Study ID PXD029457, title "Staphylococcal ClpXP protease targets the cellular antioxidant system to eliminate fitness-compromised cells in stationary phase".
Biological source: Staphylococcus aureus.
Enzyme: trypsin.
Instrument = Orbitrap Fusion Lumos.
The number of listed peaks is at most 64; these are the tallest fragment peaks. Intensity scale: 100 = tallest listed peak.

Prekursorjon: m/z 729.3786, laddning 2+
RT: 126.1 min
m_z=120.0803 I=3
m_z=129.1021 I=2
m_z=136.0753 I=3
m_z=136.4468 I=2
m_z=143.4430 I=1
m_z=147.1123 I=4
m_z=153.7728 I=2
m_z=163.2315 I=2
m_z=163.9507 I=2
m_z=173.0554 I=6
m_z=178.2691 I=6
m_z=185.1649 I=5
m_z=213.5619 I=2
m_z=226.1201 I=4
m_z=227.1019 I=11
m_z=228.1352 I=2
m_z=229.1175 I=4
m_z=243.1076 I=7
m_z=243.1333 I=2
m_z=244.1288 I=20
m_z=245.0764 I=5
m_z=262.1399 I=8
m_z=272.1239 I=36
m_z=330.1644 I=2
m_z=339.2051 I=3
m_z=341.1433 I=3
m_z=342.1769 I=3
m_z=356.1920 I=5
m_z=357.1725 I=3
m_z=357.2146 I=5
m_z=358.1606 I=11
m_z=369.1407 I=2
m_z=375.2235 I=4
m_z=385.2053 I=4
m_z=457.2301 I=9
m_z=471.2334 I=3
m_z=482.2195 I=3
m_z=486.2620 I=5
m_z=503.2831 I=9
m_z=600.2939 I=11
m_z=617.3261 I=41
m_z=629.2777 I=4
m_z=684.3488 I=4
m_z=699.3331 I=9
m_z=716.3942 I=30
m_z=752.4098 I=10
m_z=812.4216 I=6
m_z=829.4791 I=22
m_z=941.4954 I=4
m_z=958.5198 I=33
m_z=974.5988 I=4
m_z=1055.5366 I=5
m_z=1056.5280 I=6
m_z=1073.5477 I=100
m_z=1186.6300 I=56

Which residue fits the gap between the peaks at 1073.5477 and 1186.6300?
A difference of 113.0823 is observed; it matches leucine or isoleucine (L/I), residue mass 113.0841.

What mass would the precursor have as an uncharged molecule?
Multiplying (m/z − 1.00728) by 2 gives a neutral mass of 1456.743 Da.

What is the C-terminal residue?
Lysine, K.

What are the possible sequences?
N[Deamidated]GVIDELVNQLDK
Confidence in the match: 98%

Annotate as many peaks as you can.
129.10 is y1-18; 147.11 is y1; 173.06 is b2; 229.12 is int ID; 243.11 is int NQ; 243.13 is int EL; 244.13 is a3; 245.08 is int DE; 262.14 is y2; 272.12 is b3; 342.18 is int VNQ; 356.19 is int NQL; 357.21 is y3-18; 358.16 is int IDE; 375.22 is y3; 385.21 is b4; 457.23 is int VIDE; 482.22 is b5-18; 503.28 is y4; 600.29 is y5-17; 617.33 is y5; 629.28 is b6; 716.39 is y6; 829.48 is y7; 941.50 is y8-17; 958.52 is y8; 1055.54 is y9-18; 1056.53 is y9-17; 1073.55 is y9; 1186.63 is y10